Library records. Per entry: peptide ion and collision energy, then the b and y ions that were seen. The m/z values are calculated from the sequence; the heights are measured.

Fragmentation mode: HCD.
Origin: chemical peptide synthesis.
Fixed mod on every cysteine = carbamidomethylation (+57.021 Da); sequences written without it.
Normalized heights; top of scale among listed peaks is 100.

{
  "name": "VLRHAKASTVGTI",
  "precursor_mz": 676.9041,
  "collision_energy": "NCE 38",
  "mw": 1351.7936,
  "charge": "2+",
  "peakList": [[132.1019,33,"y1"],[233.1496,54,"y2"],[290.1711,14,"y3"],[353.2296,27,"b6++"],[369.2609,73,"b3"],[388.7481,42,"b7++"],[432.2641,26,"b8++"],[482.7880,67,"b9++"],[506.3198,46,"b4"],[532.3222,44,"b10++"],[560.8329,20,"b11++"],[577.3569,100,"b5"],[611.3568,31,"b12++"],[705.4518,53,"b6"],[776.4890,42,"b7"],[863.5210,32,"b8"],[964.5687,29,"b9"],[1063.6371,27,"b10"],[1120.6586,27,"b11"]]
}

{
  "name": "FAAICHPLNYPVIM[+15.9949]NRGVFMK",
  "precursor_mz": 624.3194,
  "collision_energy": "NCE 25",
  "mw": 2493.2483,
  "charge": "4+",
  "peakList": [[147.1128,1,"y1"],[219.1128,29,"b2"],[290.1499,7,"b3"],[436.5703,4,"y11+++"],[556.2912,1,"y9++"],[598.9846,4,"y15+++"],[605.8254,1,"y10++"],[644.6710,4,"y16+++"],[654.3517,13,"y11++"],[692.3475,1,"b12++"],[698.0145,16,"y17+++"],[735.7092,14,"y18+++"],[735.8834,1,"y12++"],[759.3882,100,"y19+++"],[783.0673,33,"y20+++"],[783.3882,49,"b20+++"],[792.9049,4,"y13++"],[897.9733,14,"y15++"],[966.5027,3,"y16++"]]
}

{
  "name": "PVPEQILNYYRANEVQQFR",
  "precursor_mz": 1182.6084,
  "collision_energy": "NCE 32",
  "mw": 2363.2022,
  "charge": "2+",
  "peakList": [[175.1190,94,"y1"],[197.1284,30,"b2"],[322.1874,12,"y2"],[450.2459,9,"y3"],[551.2824,9,"b5"],[578.3045,14,"y4"],[664.3665,16,"b6"],[677.3729,98,"y5"],[794.3868,11,"y12++"],[806.4155,9,"y6"],[907.4708,9,"y14++"],[920.4584,11,"y7"],[971.5001,84,"y15++"],[991.4955,45,"y8"],[1084.5479,100,"y17++"]]
}

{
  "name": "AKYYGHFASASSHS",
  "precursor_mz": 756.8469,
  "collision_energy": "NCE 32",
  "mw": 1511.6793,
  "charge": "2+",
  "peakList": [[200.1394,76,"b2"],[243.1088,100,"y2"],[330.1408,36,"y3"],[363.2027,66,"b3"],[417.1729,26,"y4"],[465.7068,17,"y9++"],[488.2100,22,"y5"],[494.2176,19,"y10++"],[513.2456,4,"b9++"],[526.2660,22,"b4"],[575.2420,41,"y6"],[575.7493,34,"y11++"],[583.2875,15,"b5"],[646.2791,63,"y7"],[657.2809,72,"y12++"],[704.3256,30,"b13++"],[720.3464,42,"b6"],[721.3284,34,"y13++"],[793.3475,63,"y8"],[867.4148,33,"b7"],[930.4064,35,"y9"],[938.4519,23,"b8"],[987.4279,72,"y10"],[1025.4839,12,"b9"],[1096.5210,20,"b10"],[1150.4912,63,"y11"],[1183.5531,18,"b11"],[1270.5851,43,"b12"],[1313.5546,36,"y12"]]
}

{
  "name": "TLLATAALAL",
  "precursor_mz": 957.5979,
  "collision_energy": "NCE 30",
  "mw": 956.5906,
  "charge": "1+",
  "peakList": [[215.1390,38,"b2"],[328.2231,68,"b3"],[399.2602,62,"b4"],[500.3079,18,"b5"],[571.3450,47,"b6"],[642.3821,100,"b7"],[755.4662,33,"b8"]]
}

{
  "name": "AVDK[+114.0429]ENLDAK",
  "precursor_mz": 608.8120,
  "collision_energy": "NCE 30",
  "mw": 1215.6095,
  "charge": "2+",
  "peakList": [[147.1128,22,"y1"],[171.1128,37,"b2"],[218.1499,51,"y2"],[286.1397,7,"b3"],[333.1768,25,"y3"],[446.2609,10,"y4"],[466.2458,15,"y7++"],[523.7593,50,"y8++"],[528.2776,7,"b4"],[560.3038,26,"y5"],[573.2935,20,"y9++"],[657.3203,7,"b5"],[689.3464,52,"y6"],[771.3632,5,"b6"],[884.4472,5,"b7"],[931.4843,25,"y7"],[999.4742,8,"b8"],[1046.5112,100,"y8"],[1070.5112,6,"b9"]]
}

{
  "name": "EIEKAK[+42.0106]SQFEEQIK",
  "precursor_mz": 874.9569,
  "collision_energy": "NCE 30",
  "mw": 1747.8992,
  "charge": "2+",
  "peakList": [[147.1128,36,"y1"],[243.1339,22,"b2"],[260.1969,30,"y2"],[372.1765,14,"b3"],[388.2554,20,"y3"],[500.2715,13,"b4"],[517.2980,33,"y4"],[571.3086,30,"b5"],[616.8115,11,"b10++"],[625.3248,2,"y10++"],[646.3406,21,"y5"],[681.3328,12,"b11++"],[689.3723,78,"y11++"],[741.4141,42,"b6"],[745.3621,18,"b12++"],[753.8936,57,"y12++"],[793.4091,34,"y6"],[801.9041,3,"b13++"],[810.4356,25,"y13++"],[828.4462,9,"b7"],[921.4677,24,"y7"],[956.5048,9,"b8"],[1008.4996,100,"y8"],[1103.5731,11,"b9"],[1178.6052,87,"y9"],[1232.6157,17,"b10"],[1249.6423,98,"y10"],[1361.6583,10,"b11"],[1377.7373,18,"y11"],[1489.7169,12,"b12"],[1506.7799,13,"y12"]]
}

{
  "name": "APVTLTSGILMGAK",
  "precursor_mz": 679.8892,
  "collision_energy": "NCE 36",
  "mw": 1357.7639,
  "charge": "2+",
  "peakList": [[147.1128,15,"y1"],[169.0972,100,"b2"],[218.1499,7,"y2"],[268.1656,23,"b3"],[275.1714,40,"y3"],[369.2133,24,"b4"],[406.2119,55,"y4"],[482.2973,4,"b5"],[519.2960,54,"y5"],[583.3450,1,"b6"],[632.3800,9,"y6"],[644.3707,3,"y13++"],[689.4014,24,"y7"],[727.3985,3,"b8"],[776.4335,41,"y8"],[840.4825,2,"b9"],[877.4811,77,"y9"],[990.5652,35,"y10"],[1091.6129,70,"y11"],[1190.6813,22,"y12"]]
}

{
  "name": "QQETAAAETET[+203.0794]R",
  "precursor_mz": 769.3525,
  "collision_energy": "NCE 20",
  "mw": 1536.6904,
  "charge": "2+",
  "peakList": [[175.1190,6,"y1"],[257.1244,73,"b2"],[386.1670,33,"b3"],[479.2460,17,"y2"],[487.2147,23,"b4"],[558.2518,38,"b5"],[608.2886,18,"y3"],[629.2889,37,"b6"],[641.2939,4,"y10++"],[700.3260,34,"b7"],[705.3232,4,"y11++"],[709.3363,42,"y4"],[829.3687,21,"b8"],[838.3788,63,"y5"],[909.4160,88,"y6"],[930.4163,5,"b9"],[980.4531,100,"y7"],[1051.4902,40,"y8"],[1059.4589,4,"b10"],[1152.5378,44,"y9"],[1281.5804,60,"y10"]]
}

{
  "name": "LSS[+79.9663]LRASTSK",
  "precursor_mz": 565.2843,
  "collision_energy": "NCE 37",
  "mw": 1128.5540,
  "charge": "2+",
  "peakList": [[147.1128,100,"y1"],[201.1234,15,"b2"],[234.1448,75,"y2"],[325.1850,3,"y6++"],[335.1925,16,"y3"],[368.1217,3,"b3"],[381.7271,36,"y7++"],[422.2245,12,"y4"],[493.2617,20,"y5"],[637.3069,3,"b5"],[649.3628,25,"y6"],[762.4468,89,"y7"]]
}

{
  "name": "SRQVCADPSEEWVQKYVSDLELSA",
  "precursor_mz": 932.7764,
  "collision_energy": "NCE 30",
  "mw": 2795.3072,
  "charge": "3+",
  "peakList": [[177.0870,58,"y2"],[244.1404,5,"b2"],[290.1711,19,"y3"],[316.1527,8,"b5++"],[372.1990,3,"b3"],[409.1847,5,"b7++"],[419.2137,3,"y4"],[457.7111,2,"b8++"],[471.2674,14,"b4"],[501.2271,3,"b9++"],[532.2977,2,"y5"],[565.7484,4,"b10++"],[630.2697,17,"b11++"],[631.2980,8,"b5"],[702.3351,11,"b6"],[723.3093,16,"b12++"],[734.3567,1,"y7"],[772.8436,10,"b13++"],[817.3621,100,"b7"],[836.8729,8,"b14++"],[900.9203,9,"b15++"],[914.4149,3,"b8"],[982.4520,28,"b16++"],[1001.4469,6,"b9"],[1031.9862,23,"b17++"],[1075.5022,7,"b18++"],[1130.4895,13,"b10"],[1133.0156,49,"b19++"],[1189.5577,9,"b20++"],[1252.6420,1,"y11"],[1254.0790,30,"b21++"],[1259.5321,27,"b11"],[1310.6211,2,"b22++"],[1351.7103,2,"y12"],[1445.6115,10,"b12"],[1544.6798,14,"b13"],[1672.7384,9,"b14"]]
}

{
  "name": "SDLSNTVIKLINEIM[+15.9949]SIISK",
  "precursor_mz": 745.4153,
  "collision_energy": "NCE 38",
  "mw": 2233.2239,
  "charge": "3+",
  "peakList": [[147.1128,36,"y1"],[203.0663,91,"b2"],[234.1448,100,"y2"],[316.1503,41,"b3"],[347.2289,61,"y3"],[403.1823,17,"b4"],[404.2359,5,"y7++"],[460.3130,17,"y4"],[517.2253,2,"b5"],[547.3450,37,"y5"],[618.2729,9,"b6"],[694.3804,41,"y6"],[702.9102,16,"y12++"],[717.3414,9,"b7"],[759.4522,3,"y13++"],[807.4645,21,"y7"],[830.4254,6,"b8"],[936.5070,14,"y8"],[958.5204,2,"b9"],[1050.5499,32,"y9"],[1071.6045,14,"b10"],[1163.6340,21,"y10"],[1276.7181,16,"y11"],[1404.8131,7,"y12"]]
}